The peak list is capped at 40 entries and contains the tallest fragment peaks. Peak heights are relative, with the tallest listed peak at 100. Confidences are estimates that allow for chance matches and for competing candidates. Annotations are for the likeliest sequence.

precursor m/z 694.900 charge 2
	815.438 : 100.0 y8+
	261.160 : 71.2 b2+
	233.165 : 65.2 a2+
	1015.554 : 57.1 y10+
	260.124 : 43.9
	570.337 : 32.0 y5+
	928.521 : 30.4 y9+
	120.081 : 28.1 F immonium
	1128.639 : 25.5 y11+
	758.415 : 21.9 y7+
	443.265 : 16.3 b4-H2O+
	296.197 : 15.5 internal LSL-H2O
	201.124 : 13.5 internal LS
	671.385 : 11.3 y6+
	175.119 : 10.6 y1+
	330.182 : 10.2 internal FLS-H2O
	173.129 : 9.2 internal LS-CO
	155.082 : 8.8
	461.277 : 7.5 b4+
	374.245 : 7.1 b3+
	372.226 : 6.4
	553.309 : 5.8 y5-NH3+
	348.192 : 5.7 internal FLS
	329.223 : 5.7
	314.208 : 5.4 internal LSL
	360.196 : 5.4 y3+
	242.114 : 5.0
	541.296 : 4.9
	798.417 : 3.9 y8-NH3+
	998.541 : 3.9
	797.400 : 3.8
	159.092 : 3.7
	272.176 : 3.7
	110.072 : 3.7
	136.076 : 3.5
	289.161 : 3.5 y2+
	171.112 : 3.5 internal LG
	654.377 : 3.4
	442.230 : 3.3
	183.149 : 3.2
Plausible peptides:
1. LFLSLGSTPIANR (99%)
Modified residues: none
Bond coverage: 10 of 12
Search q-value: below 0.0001
From protein: NDP-hexose 3-C-methyltransferase protein (FRAAL6253, Q0RCE9)
Position in protein: 45-57
Stretches of unproven order: L1-F2, P9-I10

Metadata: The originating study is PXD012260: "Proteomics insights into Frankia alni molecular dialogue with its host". Organism: Frankia alni ACN14a. Conditions of this sample: strain: ACN14a. The peptides result from digestion with trypsin. The measurements were made on Q Exactive.